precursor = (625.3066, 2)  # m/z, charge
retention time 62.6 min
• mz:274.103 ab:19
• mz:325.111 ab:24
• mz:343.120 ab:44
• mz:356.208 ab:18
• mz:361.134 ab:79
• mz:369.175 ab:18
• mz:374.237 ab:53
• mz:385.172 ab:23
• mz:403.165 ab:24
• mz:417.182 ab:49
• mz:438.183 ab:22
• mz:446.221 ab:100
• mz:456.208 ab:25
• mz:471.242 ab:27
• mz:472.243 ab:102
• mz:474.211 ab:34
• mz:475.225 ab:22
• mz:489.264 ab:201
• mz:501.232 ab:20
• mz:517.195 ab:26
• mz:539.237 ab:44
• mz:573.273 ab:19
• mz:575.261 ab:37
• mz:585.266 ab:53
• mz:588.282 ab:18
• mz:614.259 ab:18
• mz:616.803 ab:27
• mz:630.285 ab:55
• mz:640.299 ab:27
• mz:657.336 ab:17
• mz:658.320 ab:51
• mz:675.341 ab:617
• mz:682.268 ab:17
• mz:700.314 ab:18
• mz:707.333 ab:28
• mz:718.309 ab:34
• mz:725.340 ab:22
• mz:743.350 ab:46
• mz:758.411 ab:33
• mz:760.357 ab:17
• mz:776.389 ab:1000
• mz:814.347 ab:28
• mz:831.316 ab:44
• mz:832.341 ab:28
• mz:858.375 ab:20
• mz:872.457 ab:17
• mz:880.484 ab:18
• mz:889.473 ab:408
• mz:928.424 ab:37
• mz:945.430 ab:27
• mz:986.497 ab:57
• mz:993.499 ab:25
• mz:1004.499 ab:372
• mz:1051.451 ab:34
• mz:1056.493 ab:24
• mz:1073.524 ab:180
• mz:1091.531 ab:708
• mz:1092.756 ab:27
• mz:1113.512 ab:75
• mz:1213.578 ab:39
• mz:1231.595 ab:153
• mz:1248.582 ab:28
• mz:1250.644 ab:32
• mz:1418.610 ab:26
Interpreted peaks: 374.237: y3 +NLK, 489.264: y4 +D, 675.341: y5 +W, 776.389: y6 +T, 889.473: y7 +L, 1004.499: y8 +D, 1091.531: y9 +S, 361.134: b4, 575.261: b6 +LT, 657.336: y5-H2O, 658.320: y5-NH3, 986.497: y8-H2O, 1073.524: y9-H2O, 573.273: y10-NH3²⁺, 343.120: b4-H2O, 456.208: b5-H2O, 274.103: internal ASD
Best hit: SASDLTWDNLK (prob. 0.99)
PTMs: none
Monoisotopic mass: 1248.5986 Da
Matched intensity: 70%
From protein: Serotransferrin (TF, P02787)
Protein positions: 454-464
Species: Homo sapiens
Observed mass: 1248.599 Da
Order not fixed by the main ion series: S1-A2, N9-K11

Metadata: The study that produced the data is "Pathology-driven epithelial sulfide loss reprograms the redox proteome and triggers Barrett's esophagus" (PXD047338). The specimen is from Homo sapiens. Recorded for this sample: material: esophageal biopsy. The protein sample was treated with trypsin for digestion. MS used: timsTOF Pro 2.